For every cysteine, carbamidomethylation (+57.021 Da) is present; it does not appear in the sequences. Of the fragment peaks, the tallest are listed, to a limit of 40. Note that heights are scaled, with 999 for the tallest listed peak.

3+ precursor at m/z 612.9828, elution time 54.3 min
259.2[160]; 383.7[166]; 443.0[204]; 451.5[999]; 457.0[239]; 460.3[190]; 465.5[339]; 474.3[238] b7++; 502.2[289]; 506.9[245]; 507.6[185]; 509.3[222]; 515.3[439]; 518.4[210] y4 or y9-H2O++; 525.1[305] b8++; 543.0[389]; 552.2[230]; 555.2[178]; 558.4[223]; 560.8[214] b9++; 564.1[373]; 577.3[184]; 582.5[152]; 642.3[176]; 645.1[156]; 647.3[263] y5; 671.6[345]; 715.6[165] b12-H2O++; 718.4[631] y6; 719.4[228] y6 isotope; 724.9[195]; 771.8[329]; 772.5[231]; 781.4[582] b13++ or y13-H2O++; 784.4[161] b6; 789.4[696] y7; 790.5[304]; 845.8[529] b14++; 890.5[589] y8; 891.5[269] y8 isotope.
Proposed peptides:
- EKREQLYTAAEKIEE - 0.50
- EKREQIYTAAEKIEE - 0.50
Precursor neutral mass: 1835.927 Da

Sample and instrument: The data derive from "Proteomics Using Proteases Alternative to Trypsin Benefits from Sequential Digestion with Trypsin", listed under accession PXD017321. Organism of origin: Schizosaccharomyces pombe OY26. Recorded for this sample: strain: oy26; material: whole cell lysate; extract: in-gel digest with AspN. For digestion, Asp-N was used. Peptides were fragmented with CID and the spectra were recorded on LTQ Orbitrap Elite. Low-resolution MS/MS; allow 0.5 m/z on fragment masses.